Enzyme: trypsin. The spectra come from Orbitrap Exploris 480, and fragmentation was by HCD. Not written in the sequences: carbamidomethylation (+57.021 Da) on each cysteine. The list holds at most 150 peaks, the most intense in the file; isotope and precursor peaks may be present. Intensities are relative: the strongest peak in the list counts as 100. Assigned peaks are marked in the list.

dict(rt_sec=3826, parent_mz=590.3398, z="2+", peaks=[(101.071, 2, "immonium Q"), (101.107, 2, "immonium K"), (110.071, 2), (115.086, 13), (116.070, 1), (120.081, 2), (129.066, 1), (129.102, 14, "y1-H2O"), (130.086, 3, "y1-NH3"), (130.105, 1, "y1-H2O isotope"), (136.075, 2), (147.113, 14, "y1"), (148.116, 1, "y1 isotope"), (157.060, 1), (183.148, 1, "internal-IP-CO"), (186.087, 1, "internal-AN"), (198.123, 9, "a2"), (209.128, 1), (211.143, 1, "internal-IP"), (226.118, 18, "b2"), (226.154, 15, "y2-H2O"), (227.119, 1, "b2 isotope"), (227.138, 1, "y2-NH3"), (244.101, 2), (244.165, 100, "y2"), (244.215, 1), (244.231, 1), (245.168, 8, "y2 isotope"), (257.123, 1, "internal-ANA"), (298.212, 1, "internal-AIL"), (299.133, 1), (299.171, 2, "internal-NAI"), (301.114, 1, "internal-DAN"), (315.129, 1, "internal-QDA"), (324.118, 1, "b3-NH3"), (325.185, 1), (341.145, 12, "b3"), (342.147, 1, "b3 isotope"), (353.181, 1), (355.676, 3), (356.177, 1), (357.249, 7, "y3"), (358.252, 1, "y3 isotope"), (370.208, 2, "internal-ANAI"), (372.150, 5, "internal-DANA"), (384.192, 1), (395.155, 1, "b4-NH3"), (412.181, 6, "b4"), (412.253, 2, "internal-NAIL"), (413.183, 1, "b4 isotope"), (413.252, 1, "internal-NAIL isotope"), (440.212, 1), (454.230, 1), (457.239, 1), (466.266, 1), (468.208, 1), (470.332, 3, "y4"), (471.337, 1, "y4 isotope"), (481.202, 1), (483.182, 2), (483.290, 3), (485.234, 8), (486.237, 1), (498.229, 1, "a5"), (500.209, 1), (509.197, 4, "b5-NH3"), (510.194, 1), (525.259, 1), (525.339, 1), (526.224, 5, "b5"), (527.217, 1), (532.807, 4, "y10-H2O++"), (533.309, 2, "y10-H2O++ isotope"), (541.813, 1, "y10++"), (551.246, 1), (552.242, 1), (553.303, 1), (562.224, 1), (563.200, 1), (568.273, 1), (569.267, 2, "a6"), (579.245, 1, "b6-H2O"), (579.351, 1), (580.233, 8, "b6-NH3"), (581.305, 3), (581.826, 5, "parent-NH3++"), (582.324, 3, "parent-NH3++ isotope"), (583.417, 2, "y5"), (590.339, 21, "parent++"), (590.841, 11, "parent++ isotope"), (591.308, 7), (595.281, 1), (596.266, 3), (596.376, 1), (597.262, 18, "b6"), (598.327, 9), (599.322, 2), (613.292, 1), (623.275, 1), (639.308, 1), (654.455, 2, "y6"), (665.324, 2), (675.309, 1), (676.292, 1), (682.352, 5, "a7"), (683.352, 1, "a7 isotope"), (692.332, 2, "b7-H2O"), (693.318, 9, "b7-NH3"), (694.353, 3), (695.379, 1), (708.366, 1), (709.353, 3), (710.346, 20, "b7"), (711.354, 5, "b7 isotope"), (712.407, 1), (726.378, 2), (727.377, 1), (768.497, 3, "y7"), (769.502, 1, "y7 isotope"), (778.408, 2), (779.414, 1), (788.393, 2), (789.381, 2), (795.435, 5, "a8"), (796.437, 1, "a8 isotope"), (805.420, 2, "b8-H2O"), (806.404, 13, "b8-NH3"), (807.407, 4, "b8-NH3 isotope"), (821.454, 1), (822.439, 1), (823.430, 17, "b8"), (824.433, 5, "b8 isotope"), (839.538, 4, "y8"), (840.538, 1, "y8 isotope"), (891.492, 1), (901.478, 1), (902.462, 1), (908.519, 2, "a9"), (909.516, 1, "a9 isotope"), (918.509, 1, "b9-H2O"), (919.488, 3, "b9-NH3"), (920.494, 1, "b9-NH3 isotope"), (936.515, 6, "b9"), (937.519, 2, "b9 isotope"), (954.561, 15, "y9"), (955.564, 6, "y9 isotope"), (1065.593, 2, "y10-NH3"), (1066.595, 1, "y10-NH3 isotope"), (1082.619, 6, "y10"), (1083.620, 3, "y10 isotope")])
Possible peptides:
#1 PQDANAILIPK, 0.99
Formula: C53H90N14O16 | Theoretical neutral mass: 1178.6659 Da | Error: -0.7 ppm | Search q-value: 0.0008 | Measured neutral mass: 1178.665 Da | Cleavage: one end was not made by the enzyme | Stretches of unproven order: none